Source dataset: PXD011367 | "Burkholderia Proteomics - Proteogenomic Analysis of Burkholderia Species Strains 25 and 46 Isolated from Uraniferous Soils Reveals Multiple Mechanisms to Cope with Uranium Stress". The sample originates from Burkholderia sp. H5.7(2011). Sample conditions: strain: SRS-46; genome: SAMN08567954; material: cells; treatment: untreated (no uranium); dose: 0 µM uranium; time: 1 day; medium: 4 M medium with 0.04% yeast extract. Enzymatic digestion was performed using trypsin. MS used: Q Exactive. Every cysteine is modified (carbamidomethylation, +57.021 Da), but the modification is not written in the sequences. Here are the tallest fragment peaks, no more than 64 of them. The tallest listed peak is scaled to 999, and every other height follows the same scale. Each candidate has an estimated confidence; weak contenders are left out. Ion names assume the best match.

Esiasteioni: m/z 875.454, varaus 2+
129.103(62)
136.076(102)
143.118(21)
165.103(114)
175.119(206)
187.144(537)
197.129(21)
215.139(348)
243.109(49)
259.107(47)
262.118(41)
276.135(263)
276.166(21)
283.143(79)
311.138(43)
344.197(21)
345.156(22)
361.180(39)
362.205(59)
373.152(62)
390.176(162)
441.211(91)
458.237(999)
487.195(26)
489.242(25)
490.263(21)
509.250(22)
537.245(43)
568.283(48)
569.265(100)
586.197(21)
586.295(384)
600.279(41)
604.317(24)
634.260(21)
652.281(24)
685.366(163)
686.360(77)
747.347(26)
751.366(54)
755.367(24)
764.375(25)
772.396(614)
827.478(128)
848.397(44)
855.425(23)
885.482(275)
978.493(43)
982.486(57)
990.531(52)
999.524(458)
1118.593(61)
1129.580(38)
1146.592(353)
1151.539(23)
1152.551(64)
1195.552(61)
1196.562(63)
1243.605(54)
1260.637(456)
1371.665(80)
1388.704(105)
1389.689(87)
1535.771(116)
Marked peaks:
175.12 → y1 +R
361.18 → y3 +GE
458.24 → y4 +P
586.30 → y5 +Q
685.37 → y6 +V
772.40 → y7 +S
885.48 → y8 +L
999.52 → y9 +N
1146.59 → y10 +F
1260.64 → y11 +N
1388.70 → y12 +Q
1535.77 → y13 +F
215.14 → b2 +TI
362.21 → b3 +F
490.26 → b4 +Q
604.32 → b5 +N
978.49 → b8 +FNL
441.21 → y4-NH3
568.28 → y5-H2O
569.27 → y5-NH3
755.37 → y7-NH3
982.49 → y9-NH3
1129.58 → y10-NH3
1243.61 → y11-NH3
1371.67 → y12-NH3
197.13 → b2-H2O
344.20 → b3-H2O
848.40 → b7-NH3
187.14 → a2
243.11 → internal QN
262.12 → internal NF
276.14 → internal FQ
283.14 → internal QPG
390.18 → internal FQN
537.25 → internal FQNF
Suggested sequence: TIFQNFNLSVQPGER (prob. 0.99)
Modified residues: none
Formula: C78H120N22O24
Share of listed intensity explained: 82%
Precursor neutral mass: 1748.893 Da